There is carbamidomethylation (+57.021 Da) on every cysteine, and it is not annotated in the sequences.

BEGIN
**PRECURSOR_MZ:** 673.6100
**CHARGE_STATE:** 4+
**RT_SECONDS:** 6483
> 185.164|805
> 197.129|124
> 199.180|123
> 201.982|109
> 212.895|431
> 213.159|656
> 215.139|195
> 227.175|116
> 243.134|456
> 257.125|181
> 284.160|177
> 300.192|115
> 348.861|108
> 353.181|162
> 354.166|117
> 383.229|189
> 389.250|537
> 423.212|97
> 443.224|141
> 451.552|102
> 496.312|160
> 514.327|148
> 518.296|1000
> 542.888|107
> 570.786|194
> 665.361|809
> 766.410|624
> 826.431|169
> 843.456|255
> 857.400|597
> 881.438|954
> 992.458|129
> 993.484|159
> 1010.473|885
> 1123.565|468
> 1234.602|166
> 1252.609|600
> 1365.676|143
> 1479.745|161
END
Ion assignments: 389.25 [y3] | 518.30 [y4] | 665.36 [y5] | 766.41 [y6] | 881.44 [y7] | 1010.47 [y8] | 1123.57 [y9] | 1252.61 [y10] | 1365.68 [y11] | 213.16 [b2] | 300.19 [b3] | 514.33 [b5] | 843.46 [b8] | 992.46 [y8-H2O] | 1234.60 [y10-H2O] | 383.23 [b4-H2O] | 496.31 [b5-H2O] | 826.43 [b8-NH3] | 185.16 [a2] | 197.13 [internal TI-H2O] | 199.18 [internal II-CO] | 215.14 [internal TI] | 227.18 [internal II] | 243.13 [internal IE] | 257.13 [internal QQ] | 443.22 [internal ITNN]
Candidate sequences:
* VISTITNNIQQIIEIEDTFETLR as its M+1 isotope, probability 0.90
Mods: none | Calculated mass: 2689.4174 Da | Protein: Transforming growth factor-beta-induced protein ig-h3 (TGFBI, Q15582) | Measured neutral mass: 2690.411 Da (M+1 peak) | Stretches of unproven order: V1-I2, T4-I5, T6-N8, I9-I12, T21-R23

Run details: The sample is from Homo sapiens. The sample: material: lung tissue; clinical group: lung adenocarcinoma tumor; method: nanoLC-MS/MS, Q Exactive Plus, data-dependent, label-free. Digestion of the proteins employed trypsin. MS2 fragmentation method: HCD.